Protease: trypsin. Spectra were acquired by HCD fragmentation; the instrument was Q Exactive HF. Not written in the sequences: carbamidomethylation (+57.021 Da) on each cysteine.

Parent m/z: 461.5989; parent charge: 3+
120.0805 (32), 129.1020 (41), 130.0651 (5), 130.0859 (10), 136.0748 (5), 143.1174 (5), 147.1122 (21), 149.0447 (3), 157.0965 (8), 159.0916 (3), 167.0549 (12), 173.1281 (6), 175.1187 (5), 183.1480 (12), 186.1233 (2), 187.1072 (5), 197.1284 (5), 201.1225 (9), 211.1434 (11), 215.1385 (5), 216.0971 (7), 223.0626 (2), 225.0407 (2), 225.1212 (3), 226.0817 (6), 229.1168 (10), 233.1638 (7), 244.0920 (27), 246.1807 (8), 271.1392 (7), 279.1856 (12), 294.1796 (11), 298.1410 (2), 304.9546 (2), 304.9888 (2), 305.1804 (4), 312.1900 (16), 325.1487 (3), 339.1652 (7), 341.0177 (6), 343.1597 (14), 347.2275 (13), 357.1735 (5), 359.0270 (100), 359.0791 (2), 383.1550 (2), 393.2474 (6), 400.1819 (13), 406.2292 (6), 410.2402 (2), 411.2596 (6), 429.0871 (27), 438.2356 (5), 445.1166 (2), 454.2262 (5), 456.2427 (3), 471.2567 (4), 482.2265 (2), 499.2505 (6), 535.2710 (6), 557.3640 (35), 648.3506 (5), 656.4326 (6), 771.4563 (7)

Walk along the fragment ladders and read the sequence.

The neutral mass calculated from the precursor m/z 461.5989 and charge 3+ is 1381.775 Da.

y ladder from the C-terminus, baseline water + proton = 19.018:
y1 147.1122: +128.0944 = K
y2 246.1807: +99.0685 = V
y3 347.2275: +101.0468 = T
y5 557.3640: +210.1365 = possibly L/I + P (order not shown)
y6 656.4326: +99.0686 = V
y7 771.4563: +115.0237 = D
From the final y ion to the whole peptide (MH+): 611.33 = an unresolved gap

b series from the N-terminal end, starting value H+ (1.007):
b 157.0965: +156.0892 = possibly R, or G + V (order not shown)
b 271.1392: +114.0427 = N
b 400.1819: +129.0427 = E
b 499.2505: +99.0686 = V

From b 499.2505, y 771.4563 and the neutral mass: 113.08 = L/I

Together the steps give (156.0892 Da)NEVLDV(210.1365 Da)TVK, with each open stretch written as its mass. Any L could be I.

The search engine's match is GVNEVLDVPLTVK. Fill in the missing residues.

Gap 156.0892 -> GV (156.090)
Gap 210.1365 -> PL (210.137)
The peptide's calculated mass is 1381.782 Da.

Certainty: 99%
Assigned peaks: 129.1020 = a2, 130.0859 = y1-NH3, 147.1122 = y1, 157.0965 = b2, 246.1807 = y2, 271.1392 = b3, 279.1856 = y5++, 294.1796 = internal-PLT-H2O, 312.1900 = internal-PLT, 325.1487 = internal-VNE-H2O, 343.1597 = internal-VNE, 347.2275 = y3, 383.1550 = b4-NH3, 400.1819 = b4, 411.2596 = internal-VPLT, 456.2427 = internal-NEVL, 471.2567 = a5, 482.2265 = b5-NH3, 499.2505 = b5, 557.3640 = y5, 656.4326 = y6, 771.4563 = y7